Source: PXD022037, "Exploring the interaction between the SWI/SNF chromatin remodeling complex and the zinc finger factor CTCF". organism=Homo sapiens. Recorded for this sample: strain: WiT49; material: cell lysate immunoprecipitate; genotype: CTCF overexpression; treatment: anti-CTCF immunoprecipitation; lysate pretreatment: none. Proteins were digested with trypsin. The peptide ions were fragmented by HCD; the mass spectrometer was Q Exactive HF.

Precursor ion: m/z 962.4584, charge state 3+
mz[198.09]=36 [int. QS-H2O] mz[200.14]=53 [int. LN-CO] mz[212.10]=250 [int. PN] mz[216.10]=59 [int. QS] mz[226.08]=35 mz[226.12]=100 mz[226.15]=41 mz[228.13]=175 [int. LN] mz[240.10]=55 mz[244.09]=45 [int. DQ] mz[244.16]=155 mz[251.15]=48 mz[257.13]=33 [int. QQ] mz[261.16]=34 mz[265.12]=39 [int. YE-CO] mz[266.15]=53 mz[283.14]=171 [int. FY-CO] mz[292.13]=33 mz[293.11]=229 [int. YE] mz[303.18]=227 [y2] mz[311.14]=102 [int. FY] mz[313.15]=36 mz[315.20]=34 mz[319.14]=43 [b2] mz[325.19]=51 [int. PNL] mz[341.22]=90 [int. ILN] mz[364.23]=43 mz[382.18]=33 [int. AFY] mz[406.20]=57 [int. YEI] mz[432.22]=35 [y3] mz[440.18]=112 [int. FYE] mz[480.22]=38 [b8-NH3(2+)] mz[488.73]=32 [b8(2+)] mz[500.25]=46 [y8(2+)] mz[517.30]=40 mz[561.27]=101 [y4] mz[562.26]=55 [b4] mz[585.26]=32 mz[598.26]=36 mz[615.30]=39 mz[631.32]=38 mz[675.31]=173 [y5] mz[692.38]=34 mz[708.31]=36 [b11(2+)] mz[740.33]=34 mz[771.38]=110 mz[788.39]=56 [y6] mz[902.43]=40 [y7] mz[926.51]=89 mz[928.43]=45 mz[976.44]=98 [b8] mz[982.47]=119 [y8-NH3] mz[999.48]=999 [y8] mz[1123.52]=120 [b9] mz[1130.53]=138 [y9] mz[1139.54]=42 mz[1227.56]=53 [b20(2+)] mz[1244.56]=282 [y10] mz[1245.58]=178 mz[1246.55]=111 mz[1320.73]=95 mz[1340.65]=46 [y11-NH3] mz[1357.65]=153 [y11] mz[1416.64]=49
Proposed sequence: [Carbamidomethyl]-FNKDQQSAFYEILNMPNLNEEQR
Match confidence: 70%
Not ruled out: other (30%)
Precursor neutral mass: 2884.353 Da